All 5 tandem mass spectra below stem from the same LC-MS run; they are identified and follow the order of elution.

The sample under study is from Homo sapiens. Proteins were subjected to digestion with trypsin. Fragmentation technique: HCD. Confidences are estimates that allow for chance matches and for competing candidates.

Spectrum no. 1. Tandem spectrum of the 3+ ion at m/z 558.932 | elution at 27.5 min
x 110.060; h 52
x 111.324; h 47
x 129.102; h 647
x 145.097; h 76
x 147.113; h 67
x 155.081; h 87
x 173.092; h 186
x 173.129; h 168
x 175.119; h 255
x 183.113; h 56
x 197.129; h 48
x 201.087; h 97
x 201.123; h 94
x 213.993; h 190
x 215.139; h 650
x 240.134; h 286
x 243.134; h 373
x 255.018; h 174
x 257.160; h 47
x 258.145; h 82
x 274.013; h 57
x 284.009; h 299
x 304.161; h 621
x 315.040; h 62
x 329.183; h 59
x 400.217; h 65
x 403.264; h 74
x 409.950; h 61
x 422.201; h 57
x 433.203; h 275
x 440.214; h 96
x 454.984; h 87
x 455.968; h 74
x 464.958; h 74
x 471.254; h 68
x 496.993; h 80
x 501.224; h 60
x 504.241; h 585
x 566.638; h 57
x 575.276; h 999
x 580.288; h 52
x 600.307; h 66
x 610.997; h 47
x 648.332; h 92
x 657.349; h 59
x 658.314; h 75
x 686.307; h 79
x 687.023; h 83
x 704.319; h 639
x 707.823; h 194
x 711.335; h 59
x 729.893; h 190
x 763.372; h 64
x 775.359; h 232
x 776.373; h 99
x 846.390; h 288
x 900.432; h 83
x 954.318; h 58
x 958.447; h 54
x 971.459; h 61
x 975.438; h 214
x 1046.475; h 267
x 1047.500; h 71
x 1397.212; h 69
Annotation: 175.12 y1, 304.16 y2, 433.20 y3, 504.24 y4, 575.28 y5, 704.32 y6, 775.36 y7, 846.39 y8, 975.44 y9, 1046.48 y10, 243.13 b2, 501.22 b4, 900.43 b8, 971.46 b9, 707.82 y13-H2O++, 215.14 a2, 173.09 internal AE-CO, 201.09 internal AE, 240.13 internal EK-H2O, 258.15 internal EK, 329.18 internal EKA, 400.22 internal KAEA
Candidate peptides:
1. LEEEKAEAAEAAEER	99%
Elemental formula: C68H111N19O30 | Intensity explained: 61%

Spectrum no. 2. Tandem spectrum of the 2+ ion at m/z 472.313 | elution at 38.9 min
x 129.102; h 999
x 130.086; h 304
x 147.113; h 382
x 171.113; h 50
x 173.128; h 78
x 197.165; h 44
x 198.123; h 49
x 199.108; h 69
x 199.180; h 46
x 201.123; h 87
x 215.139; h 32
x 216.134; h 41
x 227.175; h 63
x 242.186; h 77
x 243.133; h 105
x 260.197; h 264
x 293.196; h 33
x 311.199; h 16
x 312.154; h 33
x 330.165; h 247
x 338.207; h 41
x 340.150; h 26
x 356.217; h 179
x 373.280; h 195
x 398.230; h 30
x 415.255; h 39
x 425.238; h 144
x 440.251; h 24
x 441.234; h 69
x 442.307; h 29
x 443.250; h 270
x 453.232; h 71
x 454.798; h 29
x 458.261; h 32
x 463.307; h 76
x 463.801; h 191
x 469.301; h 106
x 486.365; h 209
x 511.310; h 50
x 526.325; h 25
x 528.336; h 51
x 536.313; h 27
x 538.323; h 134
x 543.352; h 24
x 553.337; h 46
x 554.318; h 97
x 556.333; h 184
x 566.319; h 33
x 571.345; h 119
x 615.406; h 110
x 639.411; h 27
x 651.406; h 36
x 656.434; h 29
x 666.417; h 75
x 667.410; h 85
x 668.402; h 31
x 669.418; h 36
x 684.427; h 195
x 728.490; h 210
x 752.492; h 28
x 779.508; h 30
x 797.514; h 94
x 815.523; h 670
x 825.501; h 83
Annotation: 147.11 y1, 260.20 y2, 373.28 y3, 486.37 y4, 615.41 y5, 728.49 y6, 815.52 y7, 216.13 b2, 458.26 b4, 571.35 b5, 684.43 b6, 797.51 b7, 129.10 y1-H2O, 130.09 y1-NH3, 242.19 y2-H2O, 198.12 b2-H2O, 199.11 b2-NH3, 440.25 b4-H2O, 441.23 b4-NH3, 553.34 b5-H2O, 554.32 b5-NH3, 666.42 b6-H2O, 779.51 b7-H2O, 543.35 a5, 656.43 a6, 463.31 precursor-H2O++, 463.80 precursor-NH3++, 173.13 internal SL-CO, 199.18 internal IL-CO, 201.12 internal SL, 215.14 internal LE-CO, 227.18 internal IL, 243.13 internal LE, 312.15 internal SLE-H2O, 330.17 internal SLE, 338.21 internal LEI-H2O, 356.22 internal LEI, 443.25 internal SLEI, 469.30 internal LEIL
Candidate peptides:
1. KSLEILLK	99%
Elemental formula: C44H82N10O12 | Intensity explained: 82%

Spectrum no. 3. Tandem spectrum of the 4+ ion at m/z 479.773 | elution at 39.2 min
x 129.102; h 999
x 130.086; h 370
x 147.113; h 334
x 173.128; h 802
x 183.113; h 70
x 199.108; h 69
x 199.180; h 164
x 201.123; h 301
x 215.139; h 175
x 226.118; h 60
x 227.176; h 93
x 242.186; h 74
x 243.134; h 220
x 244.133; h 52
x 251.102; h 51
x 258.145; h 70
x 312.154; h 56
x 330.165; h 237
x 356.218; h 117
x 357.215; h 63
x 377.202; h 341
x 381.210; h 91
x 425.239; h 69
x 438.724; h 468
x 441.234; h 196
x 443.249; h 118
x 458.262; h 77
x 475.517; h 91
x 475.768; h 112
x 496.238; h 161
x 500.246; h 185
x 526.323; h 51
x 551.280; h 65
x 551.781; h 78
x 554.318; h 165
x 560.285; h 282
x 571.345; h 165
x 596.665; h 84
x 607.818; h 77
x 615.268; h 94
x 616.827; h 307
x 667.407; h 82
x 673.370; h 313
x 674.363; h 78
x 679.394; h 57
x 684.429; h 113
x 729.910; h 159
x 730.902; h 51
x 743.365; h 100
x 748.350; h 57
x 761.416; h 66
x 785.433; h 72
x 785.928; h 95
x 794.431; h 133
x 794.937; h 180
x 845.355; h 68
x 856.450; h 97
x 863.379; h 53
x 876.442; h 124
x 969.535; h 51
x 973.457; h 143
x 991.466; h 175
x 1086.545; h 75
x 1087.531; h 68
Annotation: 147.11 y1, 377.20 y3, 761.42 y6, 381.21 y6++, 876.44 y7, 438.72 y7++, 991.47 y8, 496.24 y8++, 560.29 y9++, 616.83 y10++, 673.37 y11++, 729.91 y12++, 794.43 y13++, 596.67 y15+++, 458.26 b4, 571.35 b5, 684.43 b6, 129.10 y1-H2O, 130.09 y1-NH3, 258.15 y2-H2O, 973.46 y8-H2O, 551.28 y9-H2O++, 607.82 y10-H2O++, 785.43 y13-H2O++, 199.11 b2-NH3, 441.23 b4-NH3, 554.32 b5-NH3, 667.41 b6-NH3, 475.52 precursor-NH3++++, 173.13 internal SL-CO, 183.11 internal SL-H2O, 199.18 internal IL-CO, 201.12 internal SL, 215.14 internal LE-CO, 227.18 internal IL, 242.19 internal LK, 243.13 internal LE, 312.15 internal SLE-H2O, 330.17 internal SLE, 356.22 internal LEI, 357.22 internal LKD, 443.25 internal SLEI, 500.25 internal DDRL, 475.77 precursor-NH3++++ iso1, 551.78 y9-H2O++ iso1, 785.93 y13-H2O++ iso1, 794.94 y13++ iso1
Candidate peptides:
1. KSLEILLKDDRLDTEK	99%
Elemental formula: C83H146N22O29 | Intensity explained: 89%

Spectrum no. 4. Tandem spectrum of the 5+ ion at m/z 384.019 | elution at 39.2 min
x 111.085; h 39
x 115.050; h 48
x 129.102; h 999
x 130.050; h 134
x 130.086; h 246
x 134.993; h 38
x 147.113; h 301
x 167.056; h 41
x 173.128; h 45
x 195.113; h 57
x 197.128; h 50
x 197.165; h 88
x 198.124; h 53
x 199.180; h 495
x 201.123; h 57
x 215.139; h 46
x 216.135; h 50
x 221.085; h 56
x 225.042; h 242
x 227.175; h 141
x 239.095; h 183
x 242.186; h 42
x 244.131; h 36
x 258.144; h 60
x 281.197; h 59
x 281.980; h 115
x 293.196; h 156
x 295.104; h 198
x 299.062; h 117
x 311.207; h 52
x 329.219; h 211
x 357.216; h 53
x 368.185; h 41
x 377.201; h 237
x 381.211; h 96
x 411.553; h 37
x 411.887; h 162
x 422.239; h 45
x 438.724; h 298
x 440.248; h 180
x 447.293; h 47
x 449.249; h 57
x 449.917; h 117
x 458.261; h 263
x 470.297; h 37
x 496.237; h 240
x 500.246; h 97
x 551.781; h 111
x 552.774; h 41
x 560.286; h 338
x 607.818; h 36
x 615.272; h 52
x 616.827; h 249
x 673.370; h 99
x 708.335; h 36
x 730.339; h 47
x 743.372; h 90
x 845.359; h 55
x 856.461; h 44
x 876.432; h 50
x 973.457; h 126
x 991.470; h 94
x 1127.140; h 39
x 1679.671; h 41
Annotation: 147.11 y1, 377.20 y3, 381.21 y6++, 438.72 y7++, 991.47 y8, 496.24 y8++, 560.29 y9++, 616.83 y10++, 411.55 y10+++, 673.37 y11++, 449.25 y11+++, 216.14 b2, 329.22 b3, 458.26 b4, 129.10 y1-H2O, 130.09 y1-NH3, 258.14 y2-H2O, 973.46 y8-H2O, 607.82 y10-H2O++, 198.12 b2-H2O, 311.21 b3-H2O, 440.25 b4-H2O, 173.13 internal SL-CO, 199.18 internal IL-CO, 201.12 internal SL, 227.18 internal IL, 242.19 internal LK, 244.13 internal KD, 357.22 internal LKD, 470.30 internal LLKD, 500.25 internal DDRL
Candidate peptides:
1. KSLEILLKDDRLDTEK	99%
Elemental formula: C83H146N22O29 | Intensity explained: 66%

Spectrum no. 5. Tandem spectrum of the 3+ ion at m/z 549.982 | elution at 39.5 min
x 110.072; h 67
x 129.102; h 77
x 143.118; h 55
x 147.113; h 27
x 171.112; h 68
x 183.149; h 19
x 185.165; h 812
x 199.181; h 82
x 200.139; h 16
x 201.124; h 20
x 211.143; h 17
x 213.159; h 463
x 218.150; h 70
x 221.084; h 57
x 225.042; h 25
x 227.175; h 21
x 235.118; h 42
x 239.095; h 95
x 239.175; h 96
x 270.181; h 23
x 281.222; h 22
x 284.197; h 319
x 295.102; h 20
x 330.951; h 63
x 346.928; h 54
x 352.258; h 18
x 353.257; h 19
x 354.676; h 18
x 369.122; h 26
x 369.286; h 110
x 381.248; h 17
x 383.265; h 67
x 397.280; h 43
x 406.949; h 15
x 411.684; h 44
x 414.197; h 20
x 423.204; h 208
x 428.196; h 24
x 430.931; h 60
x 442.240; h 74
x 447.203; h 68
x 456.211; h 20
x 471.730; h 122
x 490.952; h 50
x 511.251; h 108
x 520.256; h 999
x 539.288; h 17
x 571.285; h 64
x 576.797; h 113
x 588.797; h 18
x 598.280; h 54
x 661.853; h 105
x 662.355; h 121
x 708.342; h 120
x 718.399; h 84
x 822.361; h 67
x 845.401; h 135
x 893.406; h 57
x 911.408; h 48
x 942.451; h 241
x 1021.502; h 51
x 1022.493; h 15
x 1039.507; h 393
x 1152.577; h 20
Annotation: 147.11 y1, 218.15 y2, 442.24 y4, 571.29 y5, 708.34 y6, 354.68 y6++, 845.40 y7, 423.20 y7++, 942.45 y8, 471.73 y8++, 1039.51 y9, 520.26 y9++, 576.80 y10++, 661.85 y12++, 718.40 y13++, 213.16 b2, 383.27 b4, 129.10 y1-H2O, 200.14 y2-H2O, 201.12 y2-NH3, 414.20 y7-H2O++, 1021.50 y9-H2O, 511.25 y9-H2O++, 185.17 a2, 143.12 internal LG-CO, 171.11 internal LG, 183.15 internal LP-CO, 199.18 internal LL-CO, 211.14 internal LP, 227.18 internal LL, 235.12 internal PH, 284.20 internal LLG, 381.25 internal GILP, 397.28 internal LLGI, 110.07 imm. H, 662.36 y12++ iso1
Candidate peptides:
1. VLLGILPPHHESHAK	99%
Elemental formula: C76H122N22O19 | Intensity explained: 81%